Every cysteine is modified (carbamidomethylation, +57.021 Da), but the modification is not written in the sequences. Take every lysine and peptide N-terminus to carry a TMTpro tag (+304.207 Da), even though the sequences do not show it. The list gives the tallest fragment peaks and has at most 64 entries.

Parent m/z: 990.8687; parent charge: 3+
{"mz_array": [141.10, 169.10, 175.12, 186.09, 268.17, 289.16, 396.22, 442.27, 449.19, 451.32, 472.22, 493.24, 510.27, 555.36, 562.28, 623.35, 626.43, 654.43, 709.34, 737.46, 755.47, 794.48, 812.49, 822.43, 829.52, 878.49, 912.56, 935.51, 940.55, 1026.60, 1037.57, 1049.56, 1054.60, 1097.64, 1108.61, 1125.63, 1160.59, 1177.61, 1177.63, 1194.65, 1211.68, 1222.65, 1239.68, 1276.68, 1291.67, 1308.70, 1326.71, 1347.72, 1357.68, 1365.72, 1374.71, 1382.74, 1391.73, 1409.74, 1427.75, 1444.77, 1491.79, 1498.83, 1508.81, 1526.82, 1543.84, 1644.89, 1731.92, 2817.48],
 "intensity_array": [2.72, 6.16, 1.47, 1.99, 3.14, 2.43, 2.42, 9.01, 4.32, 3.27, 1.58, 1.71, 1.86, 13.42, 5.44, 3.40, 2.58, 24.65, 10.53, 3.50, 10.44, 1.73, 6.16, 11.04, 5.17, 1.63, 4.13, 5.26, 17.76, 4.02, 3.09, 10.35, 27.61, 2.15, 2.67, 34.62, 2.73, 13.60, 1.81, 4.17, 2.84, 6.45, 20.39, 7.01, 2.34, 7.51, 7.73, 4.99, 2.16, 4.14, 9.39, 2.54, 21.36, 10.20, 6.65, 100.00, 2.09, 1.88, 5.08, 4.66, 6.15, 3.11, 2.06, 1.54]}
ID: HLVTGQNANSTVPAVQNLLFLCGGR (near certain)
Modified residues: only the fixed ones | Theoretical neutral mass: 2969.5830 Da | Precursor mass error: +0.4 ppm | Intensity explained: 87% | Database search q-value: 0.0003 | From protein: Glutamine amidotransferase-like class 1 domain-containing protein 1 (Gatd1, M0R4Z8) | Stretches of unproven order: none
What each peak is:
ion	m/z
y1+ +R	175.12
y3+ +GG	289.16
y4+ +C	449.19
y5+ +L	562.28
y6+ +F	709.34
y7+ +L	822.43
y8+ +L	935.51
y9+ +N	1049.56
y10+ +Q	1177.61
y11+ +V	1276.68
y12+ +A	1347.72
y13+ +P	1444.77
y14+ +V	1543.84
y15+ +T	1644.89
y16+ +S	1731.92
b1+ +H	442.27
b2+ +L	555.36
b3+ +V	654.43
b4+ +T	755.47
b5+ +G	812.49
b6+ +Q	940.55
b7+ +N	1054.60
b8+ +A	1125.63
b9+ +N	1239.68
b10+ +S	1326.71
b11+ +T	1427.75
b12+ +V	1526.82
y10-NH3+	1160.59
b4-H2O+	737.46
b5-H2O+	794.48
b7-NH3+	1037.57
b8-NH3+	1108.61
b9-NH3+	1222.65
b10-H2O+	1308.70
b11-H2O+	1409.74
b12-H2O+	1508.81
a3+	626.43
a6+	912.56
a7+	1026.60
a8+	1097.64
a9+	1211.68
a12+	1498.83
int. PA-CO	141.10
int. PA	169.10
int. GQ	186.09
int. VPA	268.17
int. PAVQ	396.22
int. PAVQN	510.27
int. PAVQNL	623.35

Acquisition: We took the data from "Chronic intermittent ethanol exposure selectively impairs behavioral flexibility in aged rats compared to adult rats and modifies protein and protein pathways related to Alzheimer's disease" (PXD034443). Source organism: Rattus norvegicus. Sample details: material: hippocampus; time: young adult (8 weeks old at start); tmt mix: ethanol gavage and water gavage rats; fraction: 18. Protease used: trypsin. The instrument was Q Exactive HF.